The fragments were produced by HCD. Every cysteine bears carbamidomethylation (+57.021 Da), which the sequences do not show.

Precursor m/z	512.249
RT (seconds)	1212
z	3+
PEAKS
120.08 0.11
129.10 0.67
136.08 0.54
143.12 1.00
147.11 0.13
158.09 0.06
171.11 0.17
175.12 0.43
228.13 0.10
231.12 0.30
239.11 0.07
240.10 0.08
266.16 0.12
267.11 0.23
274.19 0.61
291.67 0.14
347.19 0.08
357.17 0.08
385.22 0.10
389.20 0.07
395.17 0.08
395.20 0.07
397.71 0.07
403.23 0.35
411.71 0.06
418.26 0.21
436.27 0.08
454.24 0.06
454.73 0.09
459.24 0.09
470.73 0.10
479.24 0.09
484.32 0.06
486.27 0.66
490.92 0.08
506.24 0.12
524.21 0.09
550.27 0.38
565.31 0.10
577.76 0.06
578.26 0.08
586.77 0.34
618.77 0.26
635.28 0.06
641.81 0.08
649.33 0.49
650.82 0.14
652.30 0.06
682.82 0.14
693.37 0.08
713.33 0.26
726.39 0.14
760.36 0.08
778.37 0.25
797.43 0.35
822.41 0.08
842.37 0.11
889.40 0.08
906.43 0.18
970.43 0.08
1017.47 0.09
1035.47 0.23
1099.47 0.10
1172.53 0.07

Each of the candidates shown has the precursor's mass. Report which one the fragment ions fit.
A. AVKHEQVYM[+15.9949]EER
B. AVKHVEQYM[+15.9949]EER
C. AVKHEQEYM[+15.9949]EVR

Candidate C.

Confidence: 0.99
Ion assignments: 175.12: y1; 274.19: y2; 403.23: y3; 550.27: y4; 713.33: y5; 357.17: y5(2+); 842.37: y6; 970.43: y7; 1099.47: y8; 618.77: y9(2+); 682.82: y10(2+); 171.11: b2; 436.27: b4; 565.31: b5; 693.37: b6; 347.19: b6(2+); 822.41: b7; 411.71: b7(2+); 158.09: y1-NH3; 385.22: y3-H2O; 486.27: y4-CH4SO; 649.33: y5-CH4SO; 778.37: y6-CH4SO; 906.43: y7-CH4SO; 1035.47: y8-CH4SO; 1172.53: y9-CH4SO; 586.77: y9-CH4SO(2+); 650.82: y10-CH4SO(2+); 418.26: b4-H2O; 143.12: a2; 490.92: p-CH4SO(3+); 239.11: internal-HE-CO; 266.16: internal-KH; 267.11: internal-HE; 395.17: internal-HEQ; 395.20: internal-KHE; 524.21: internal-HEQE; 136.08: immonium Y